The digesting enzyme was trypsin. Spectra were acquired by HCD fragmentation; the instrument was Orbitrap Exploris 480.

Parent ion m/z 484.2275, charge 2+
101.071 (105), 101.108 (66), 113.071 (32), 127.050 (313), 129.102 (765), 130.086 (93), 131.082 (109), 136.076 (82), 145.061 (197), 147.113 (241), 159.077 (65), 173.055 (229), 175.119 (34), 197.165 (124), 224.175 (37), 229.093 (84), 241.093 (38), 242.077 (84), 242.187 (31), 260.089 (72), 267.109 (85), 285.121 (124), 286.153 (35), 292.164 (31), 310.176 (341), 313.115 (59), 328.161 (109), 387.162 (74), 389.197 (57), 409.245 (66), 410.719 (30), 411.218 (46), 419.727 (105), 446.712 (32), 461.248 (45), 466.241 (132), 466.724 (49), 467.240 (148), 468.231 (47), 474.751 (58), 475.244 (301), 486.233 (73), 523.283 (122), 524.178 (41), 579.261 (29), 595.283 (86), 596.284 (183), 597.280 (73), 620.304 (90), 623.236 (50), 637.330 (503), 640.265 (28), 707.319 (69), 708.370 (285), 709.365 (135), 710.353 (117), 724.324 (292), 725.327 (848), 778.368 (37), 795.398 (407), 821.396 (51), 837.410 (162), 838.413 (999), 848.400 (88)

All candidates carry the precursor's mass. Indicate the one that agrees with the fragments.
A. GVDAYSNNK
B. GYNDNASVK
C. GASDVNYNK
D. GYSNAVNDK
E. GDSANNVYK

Pick E, GDSANNVYK.

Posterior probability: 99%
Ions assigned: imm(K) at 101.108, y1-18 at 129.102, y1-17 at 130.086, imm(Y) at 136.076, a2 at 145.061, y1 at 147.113, b2 at 173.055, b3-18 at 242.077, b3 at 260.089, y2-18 at 292.164, y2 at 310.176, b4-18 at 313.115, NNV internal at 328.161, SANN internal at 387.162, y7-18^2+ at 389.197, y3 at 409.245, y8-18^2+ at 446.712, y4 at 523.283, y5-17 at 620.304, y5 at 637.330, b7-18 at 640.265, y6 at 708.370, y7-17 at 778.368, y7 at 795.398
Likely co-fragmented peptide: KLEEYRQ (2+), giving b2 at 242.187, y3 at 466.241, y4 at 595.283, y5 at 724.324, y6 at 837.410